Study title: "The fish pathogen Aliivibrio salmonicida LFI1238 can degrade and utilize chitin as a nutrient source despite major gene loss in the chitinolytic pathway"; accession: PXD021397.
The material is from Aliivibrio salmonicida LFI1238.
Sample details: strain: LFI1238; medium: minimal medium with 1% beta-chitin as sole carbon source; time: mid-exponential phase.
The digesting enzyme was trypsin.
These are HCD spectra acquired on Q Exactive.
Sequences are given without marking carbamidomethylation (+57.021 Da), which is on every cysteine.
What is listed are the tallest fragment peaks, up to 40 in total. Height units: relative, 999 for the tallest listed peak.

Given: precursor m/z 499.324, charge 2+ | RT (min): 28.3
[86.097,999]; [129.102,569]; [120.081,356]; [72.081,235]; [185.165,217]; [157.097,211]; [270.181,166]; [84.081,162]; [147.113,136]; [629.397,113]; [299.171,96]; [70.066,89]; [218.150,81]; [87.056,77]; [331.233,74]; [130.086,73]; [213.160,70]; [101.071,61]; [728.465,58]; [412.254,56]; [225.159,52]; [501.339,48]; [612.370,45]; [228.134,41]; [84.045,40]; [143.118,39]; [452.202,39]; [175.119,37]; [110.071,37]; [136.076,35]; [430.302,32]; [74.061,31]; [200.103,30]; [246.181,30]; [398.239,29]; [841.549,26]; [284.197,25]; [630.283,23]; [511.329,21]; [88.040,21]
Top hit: GVLVQAVIAK
Conf.: confident
Mods: none
Backbone bonds with an ion: 8 of 9
Protein: Glutaredoxin (VSAL_I1529, B6ELB1)
Organism: Aliivibrio salmonicida
Neutral mass: 996.633 Da
Order not shown by the fragments: G1-V2
Ions assigned: 72.081 = imm(V), 84.045 = imm(Q-NH3), 84.081 = imm(K-NH3), 86.097 = imm(L/I), 101.071 = imm(Q), 129.102 = a2, 130.086 = y1-NH3, 147.113 = y1, 157.097 = b2, 185.165 = VL-CO internal, 200.103 = QA internal, 213.160 = VL internal, 218.150 = y2, 228.134 = VQ internal, 270.181 = b3, 284.197 = AVI internal, 299.171 = VQA internal, 331.233 = y3, 398.239 = VQAV internal, 412.254 = LVQA internal, 430.302 = y4, 501.339 = y5, 612.370 = y6-NH3, 629.397 = y6, 728.465 = y7, 841.549 = y8